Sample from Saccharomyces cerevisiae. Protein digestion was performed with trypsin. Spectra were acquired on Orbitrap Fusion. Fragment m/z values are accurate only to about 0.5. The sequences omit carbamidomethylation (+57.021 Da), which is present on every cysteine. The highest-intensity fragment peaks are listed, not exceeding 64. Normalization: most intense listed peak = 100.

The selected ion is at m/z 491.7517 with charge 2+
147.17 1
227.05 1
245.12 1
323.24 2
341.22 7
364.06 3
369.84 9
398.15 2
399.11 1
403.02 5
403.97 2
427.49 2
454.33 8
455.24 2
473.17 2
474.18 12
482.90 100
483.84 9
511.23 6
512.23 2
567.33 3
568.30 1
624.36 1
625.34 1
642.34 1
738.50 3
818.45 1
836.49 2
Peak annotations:
* 482.90 = precursor-H2O 2+
* 369.84 = y7 2+
* 454.33 = y4
* 341.22 = y3
* 511.23 = b5-H2O
* 738.50 = y7
* 567.33 = y5
* 398.15 = b4-H2O
* 455.24 = y4 13C
* 818.45 = b8-H2O
* 624.36 = b6-H2O
* 642.34 = b6
* 147.17 = y1
* 568.30 = y5 13C
Call: EDGNILGHK, 0.95
Elemental formula: C41H67N13O15; Calculated monoisotopic mass: 981.4880 Da; Precursor mass error: +0.9 ppm; Share of listed intensity explained: 77%; Taxon: Aequorea victoria; Precursor neutral mass: 981.489 Da; Order not fixed by the main ion series: E1-D2, G3-N4, G7-H8